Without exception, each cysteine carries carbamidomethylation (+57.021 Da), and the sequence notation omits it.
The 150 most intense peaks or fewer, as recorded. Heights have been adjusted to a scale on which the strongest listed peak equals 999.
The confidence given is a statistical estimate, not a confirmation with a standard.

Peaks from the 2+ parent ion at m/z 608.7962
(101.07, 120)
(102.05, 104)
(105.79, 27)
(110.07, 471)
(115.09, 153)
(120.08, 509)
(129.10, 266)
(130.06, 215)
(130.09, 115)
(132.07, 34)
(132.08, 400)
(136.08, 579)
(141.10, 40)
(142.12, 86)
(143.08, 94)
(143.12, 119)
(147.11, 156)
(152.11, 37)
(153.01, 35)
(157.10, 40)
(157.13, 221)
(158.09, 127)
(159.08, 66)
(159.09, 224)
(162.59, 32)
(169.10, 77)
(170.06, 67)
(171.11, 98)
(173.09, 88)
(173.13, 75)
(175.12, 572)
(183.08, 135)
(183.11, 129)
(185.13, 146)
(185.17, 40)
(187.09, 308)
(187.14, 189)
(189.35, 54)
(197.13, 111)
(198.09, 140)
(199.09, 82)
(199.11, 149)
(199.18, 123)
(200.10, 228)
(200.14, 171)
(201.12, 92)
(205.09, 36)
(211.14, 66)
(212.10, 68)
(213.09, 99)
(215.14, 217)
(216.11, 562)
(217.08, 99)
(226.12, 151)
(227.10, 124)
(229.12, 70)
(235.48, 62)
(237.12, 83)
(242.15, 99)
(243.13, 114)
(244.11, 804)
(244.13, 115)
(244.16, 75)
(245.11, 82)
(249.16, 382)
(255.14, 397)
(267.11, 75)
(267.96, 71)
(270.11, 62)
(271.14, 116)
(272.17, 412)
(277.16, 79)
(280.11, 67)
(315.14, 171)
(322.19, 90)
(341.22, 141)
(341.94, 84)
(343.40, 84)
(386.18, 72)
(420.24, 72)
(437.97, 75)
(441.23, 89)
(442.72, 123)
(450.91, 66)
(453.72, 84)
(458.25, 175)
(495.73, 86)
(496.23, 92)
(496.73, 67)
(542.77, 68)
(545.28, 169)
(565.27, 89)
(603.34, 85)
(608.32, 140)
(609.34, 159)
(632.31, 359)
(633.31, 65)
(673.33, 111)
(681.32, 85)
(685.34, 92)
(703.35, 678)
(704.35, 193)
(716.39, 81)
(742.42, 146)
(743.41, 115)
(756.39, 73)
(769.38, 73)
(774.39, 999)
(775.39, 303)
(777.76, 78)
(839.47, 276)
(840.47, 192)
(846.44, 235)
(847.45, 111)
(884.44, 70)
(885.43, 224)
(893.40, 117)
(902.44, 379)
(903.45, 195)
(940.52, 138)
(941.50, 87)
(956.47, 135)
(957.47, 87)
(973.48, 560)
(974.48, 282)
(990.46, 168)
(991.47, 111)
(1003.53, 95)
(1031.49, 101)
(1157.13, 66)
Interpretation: GWAQAASSWPR
Confidence: firm
Modified residues: none | Elemental formula: C55H77N17O15 | Precursor error: -0.5 ppm | Cleavages seen: 9 of 10 | Precursor neutral mass: 1215.578 Da
Annotation:
y1 175.12
y2 272.17
y3 458.25
y4 545.28
y5 632.31
y6 703.35
y7 774.39
y8 902.44
y9 973.48
b2 244.11
b3 315.14
y1-17 158.09
y2-17 255.14
y3-17 441.23
y6-18 685.34
y7-18 756.39
y8-18 884.44
y8-17 885.43
y8-18^2 442.72
y9-17 956.47
b5-18 496.23
a2 216.11
int AA-28 115.09
int AA 143.08
int AS 159.08
int AQ 200.10
int WAQ 386.18
imm Q 101.07
imm W 159.09
b2 13C 245.11
y5 13C 633.31
y6 13C 704.35
y7 13C 775.39
y8 13C 903.45
y9-17 13C 957.47
y9 13C 974.48

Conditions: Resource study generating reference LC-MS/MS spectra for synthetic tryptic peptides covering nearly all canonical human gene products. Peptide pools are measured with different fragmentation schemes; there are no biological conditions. The sample: run type: standard. The data were collected using HCD fragmentation. The sample consists of synthetic peptides.